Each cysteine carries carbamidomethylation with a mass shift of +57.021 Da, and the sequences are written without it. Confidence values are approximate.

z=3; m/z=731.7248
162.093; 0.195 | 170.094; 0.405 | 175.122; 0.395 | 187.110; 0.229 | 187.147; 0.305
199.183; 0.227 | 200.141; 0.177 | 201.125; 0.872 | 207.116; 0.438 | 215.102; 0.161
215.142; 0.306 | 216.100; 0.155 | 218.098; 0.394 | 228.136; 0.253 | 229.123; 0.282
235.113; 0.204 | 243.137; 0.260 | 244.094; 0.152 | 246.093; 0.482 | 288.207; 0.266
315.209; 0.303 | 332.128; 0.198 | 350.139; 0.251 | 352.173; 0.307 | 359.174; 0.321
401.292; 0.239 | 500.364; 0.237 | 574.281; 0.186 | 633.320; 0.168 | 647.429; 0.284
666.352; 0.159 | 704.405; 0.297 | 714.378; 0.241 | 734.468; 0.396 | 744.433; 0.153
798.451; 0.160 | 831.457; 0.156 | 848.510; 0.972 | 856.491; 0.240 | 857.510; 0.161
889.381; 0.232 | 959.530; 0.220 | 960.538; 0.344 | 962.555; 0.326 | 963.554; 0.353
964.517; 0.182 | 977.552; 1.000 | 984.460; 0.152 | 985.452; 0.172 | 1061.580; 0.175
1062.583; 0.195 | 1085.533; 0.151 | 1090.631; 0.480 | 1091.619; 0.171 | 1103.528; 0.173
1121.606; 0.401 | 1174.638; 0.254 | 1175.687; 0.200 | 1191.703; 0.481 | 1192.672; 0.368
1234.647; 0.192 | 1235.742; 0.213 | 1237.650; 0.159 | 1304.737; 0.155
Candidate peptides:
* NMINTEEGITLENSFVLLR (firm)
Chemical formula: C95H157N25O32S
Monoisotopic mass: 2192.1147 Da
Share of listed intensity explained: 42%
Backbone bonds with an ion: 14 of 18
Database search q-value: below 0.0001
Source protein: Alpha-mannosidase 2 (MAN2A1, Q16706)
Order not shown by the fragments: N1-M2, N4-T5, E6-G8
Peak assignments: 175.122 (y1) | 288.207 (y2) | 401.292 (y3) | 500.364 (y4) | 647.429 (y5) | 734.468 (y6) | 848.510 (y7) | 977.552 (y8) | 1090.631 (y9) | 1191.703 (y10) | 246.093 (b2) | 359.174 (b3) | 574.281 (b5) | 889.381 (b8) | 1103.528 (b10) | 959.530 (y8-H2O) | 960.538 (y8-NH3) | 1174.638 (y10-NH3) | 984.460 (b9-H2O) | 985.452 (b9-NH3) | 218.098 (a2)

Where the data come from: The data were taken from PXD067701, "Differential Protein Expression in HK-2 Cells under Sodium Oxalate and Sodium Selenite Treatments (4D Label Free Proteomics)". Species: Homo sapiens. Experimental condition: strain: HK-2; material: cells; treatment: sodium oxalate. The proteins underwent trypsin digestion. Instrument: Q Exactive (fragmentation by HCD).